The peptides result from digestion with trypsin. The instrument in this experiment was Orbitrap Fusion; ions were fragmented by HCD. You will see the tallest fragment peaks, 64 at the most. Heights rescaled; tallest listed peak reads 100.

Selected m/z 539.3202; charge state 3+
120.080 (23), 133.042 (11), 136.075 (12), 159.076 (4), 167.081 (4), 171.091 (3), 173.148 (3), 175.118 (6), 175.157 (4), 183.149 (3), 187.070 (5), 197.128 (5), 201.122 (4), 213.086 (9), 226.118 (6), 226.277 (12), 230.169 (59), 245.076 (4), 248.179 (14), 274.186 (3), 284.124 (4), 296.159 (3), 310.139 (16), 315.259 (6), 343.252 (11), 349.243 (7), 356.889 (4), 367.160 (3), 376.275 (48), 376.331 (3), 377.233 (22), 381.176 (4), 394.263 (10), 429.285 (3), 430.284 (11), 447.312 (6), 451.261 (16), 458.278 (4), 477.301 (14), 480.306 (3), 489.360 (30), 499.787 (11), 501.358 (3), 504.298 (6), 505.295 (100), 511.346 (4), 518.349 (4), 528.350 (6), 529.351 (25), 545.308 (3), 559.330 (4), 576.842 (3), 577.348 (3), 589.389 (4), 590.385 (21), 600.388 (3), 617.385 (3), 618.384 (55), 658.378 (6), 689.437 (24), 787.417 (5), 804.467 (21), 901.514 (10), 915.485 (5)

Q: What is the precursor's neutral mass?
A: 1614.939 Da, calculated as (m/z − 1.00728) × 3.

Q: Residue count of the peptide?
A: 10 residues in total.

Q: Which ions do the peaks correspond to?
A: 376.28 is y1 +K[TMT6plex]; 489.36 is y2 +L; 689.44 is y4 +AE; 804.47 is y5 +N[Deamidated]; 901.51 is y6 +P; 451.26 is y6++; 499.79 is y7++ +P; 377.23 is b1 +[TMT6plex]-F; 505.30 is b2 +Q; 618.38 is b3 +I; 600.39 is y3-H2O; 349.24 is a1; 477.30 is a2; 590.39 is a3; 159.08 is int. N[Deamidated]A-CO; 187.07 is int. N[Deamidated]A; 213.09 is int. PN[Deamidated]; 284.12 is int. PN[Deamidated]A; 310.14 is int. PPN[Deamidated]; 381.18 is int. PPN[Deamidated]A; 120.08 is imm. F; 230.17 is cleaved tag

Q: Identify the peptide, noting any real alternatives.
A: [TMT6plex]-FQIPPN[Deamidated]AELK[TMT6plex], probability 99%

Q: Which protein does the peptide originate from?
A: Peptidyl-prolyl cis-trans isomerase FKBP4 (FKBP4, Q02790), residues 235 to 244.

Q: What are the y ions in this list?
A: y1, y2, y4, y5, y6 and y7.